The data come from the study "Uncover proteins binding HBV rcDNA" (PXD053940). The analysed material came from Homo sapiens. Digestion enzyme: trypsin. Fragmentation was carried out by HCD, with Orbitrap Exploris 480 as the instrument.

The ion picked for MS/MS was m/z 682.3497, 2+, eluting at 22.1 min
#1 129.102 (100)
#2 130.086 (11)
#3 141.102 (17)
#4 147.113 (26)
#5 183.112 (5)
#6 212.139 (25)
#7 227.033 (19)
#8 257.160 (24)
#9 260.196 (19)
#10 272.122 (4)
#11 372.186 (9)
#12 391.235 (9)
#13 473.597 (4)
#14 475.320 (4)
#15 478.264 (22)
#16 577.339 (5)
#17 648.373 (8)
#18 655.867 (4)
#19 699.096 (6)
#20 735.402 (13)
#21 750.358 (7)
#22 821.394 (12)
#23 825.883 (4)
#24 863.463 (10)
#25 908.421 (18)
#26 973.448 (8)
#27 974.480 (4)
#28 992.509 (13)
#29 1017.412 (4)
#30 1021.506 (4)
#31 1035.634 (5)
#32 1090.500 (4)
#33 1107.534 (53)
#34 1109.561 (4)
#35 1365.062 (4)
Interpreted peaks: y1-18 = 129.102, y1-17 = 130.086, y1 = 147.113, b2 = 257.160, y2 = 260.196, b3 = 372.186, y3 = 391.235, y4 = 478.264, y5 = 577.339, y6 = 648.373, y7 = 735.402, y8 = 863.463, b9 = 973.448, y9 = 992.509, y10-17 = 1090.500, y10 = 1107.534
First choice: (cam)-AKDEQSAVSMLK - 0.60; or AK(cam)DEQSAVSMLK - 0.10
Precursor neutral mass: 1362.685 Da